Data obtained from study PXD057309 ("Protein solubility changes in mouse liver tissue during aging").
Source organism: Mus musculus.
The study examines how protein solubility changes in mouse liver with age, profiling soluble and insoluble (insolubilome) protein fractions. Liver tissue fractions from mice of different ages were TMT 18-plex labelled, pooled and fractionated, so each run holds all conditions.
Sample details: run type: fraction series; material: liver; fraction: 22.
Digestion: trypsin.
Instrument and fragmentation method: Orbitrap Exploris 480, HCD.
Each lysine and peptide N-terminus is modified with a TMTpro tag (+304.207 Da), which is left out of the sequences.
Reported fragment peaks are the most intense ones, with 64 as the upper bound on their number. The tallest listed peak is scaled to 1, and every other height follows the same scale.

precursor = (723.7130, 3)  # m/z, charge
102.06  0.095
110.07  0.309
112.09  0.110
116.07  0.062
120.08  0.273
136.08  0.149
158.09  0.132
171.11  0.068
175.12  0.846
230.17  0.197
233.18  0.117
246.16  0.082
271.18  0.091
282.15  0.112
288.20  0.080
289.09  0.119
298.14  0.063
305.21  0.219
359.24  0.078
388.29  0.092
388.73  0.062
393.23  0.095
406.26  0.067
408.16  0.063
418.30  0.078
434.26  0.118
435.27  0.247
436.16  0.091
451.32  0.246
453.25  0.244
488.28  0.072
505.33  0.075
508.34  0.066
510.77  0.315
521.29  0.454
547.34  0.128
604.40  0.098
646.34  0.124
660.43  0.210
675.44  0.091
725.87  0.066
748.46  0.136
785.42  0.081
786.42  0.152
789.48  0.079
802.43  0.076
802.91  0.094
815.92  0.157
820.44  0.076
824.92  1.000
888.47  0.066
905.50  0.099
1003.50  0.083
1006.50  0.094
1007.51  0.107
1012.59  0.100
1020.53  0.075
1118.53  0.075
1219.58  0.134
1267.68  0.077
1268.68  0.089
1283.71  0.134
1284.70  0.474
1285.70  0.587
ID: TDPTTLTDDEINRFAR (high, 99%)
Modifications: only the fixed ones | Theoretical neutral mass: 2168.1034 Da | Mass error: +6.3 ppm | Intensity explained: 49% | Bond coverage: 10 of 15 | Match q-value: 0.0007 | Source protein: C-1-tetrahydrofolate synthase, cytoplasmic (Mthfd1, Q922D8) | Residues: 505-520 | Organism: Mus musculus | Order not fixed by the main ion series: P3-T4, L6-D8, I11-R13
Labelled peaks:
102.06  0.095 "imm E"
110.07  0.309 "n/a"
112.09  0.110 "imm R-NH3"
116.07  0.062 "n/a"
120.08  0.273 "imm F"
136.08  0.149 "n/a"
158.09  0.132 "y1-NH3"
171.11  0.068 "n/a"
175.12  0.846 "y1"
230.17  0.197 "n/a"
233.18  0.117 "n/a"
246.16  0.082 "y2"
271.18  0.091 "n/a"
282.15  0.112 "n/a"
288.20  0.080 "n/a"
289.09  0.119 "n/a"
298.14  0.063 "n/a"
305.21  0.219 "intact tag"
359.24  0.078 "n/a"
388.29  0.092 "n/a"
388.73  0.062 "y6 2+"
393.23  0.095 "y3"
406.26  0.067 "b1"
408.16  0.063 "n/a"
418.30  0.078 "n/a"
434.26  0.118 "n/a"
435.27  0.247 "n/a"
436.16  0.091 "n/a"
451.32  0.246 "n/a"
453.25  0.244 "y7 2+"
488.28  0.072 "n/a"
505.33  0.075 "n/a"
508.34  0.066 "n/a"
510.77  0.315 "y8 2+"
521.29  0.454 "b2"
547.34  0.128 "n/a"
604.40  0.098 "n/a"
646.34  0.124 "y5-NH3"
660.43  0.210 "n/a"
675.44  0.091 "n/a"
725.87  0.066 "y12 2+"
748.46  0.136 "n/a"
785.42  0.081 "n/a"
786.42  0.152 "n/a"
789.48  0.079 "n/a"
802.43  0.076 "b5-H2O"
802.91  0.094 "n/a"
815.92  0.157 "y14-H2O 2+"
820.44  0.076 "b5"
824.92  1.000 "y14 2+"
888.47  0.066 "y7-NH3"
905.50  0.099 "y7"
1003.50  0.083 "y8-NH3"
1006.50  0.094 "n/a"
1007.51  0.107 "n/a"
1012.59  0.100 "n/a"
1020.53  0.075 "y8"
1118.53  0.075 "y9-NH3"
1219.58  0.134 "y10-NH3"
1267.68  0.077 "n/a"
1268.68  0.089 "n/a"
1283.71  0.134 "n/a"
1284.70  0.474 "n/a"
1285.70  0.587 "n/a"
Likely co-fragmented peptide: ELIPAEEALR (2+), giving y2 288.20, y3 359.24, y4 488.28, b2 547.34, b3 660.43, y7 785.42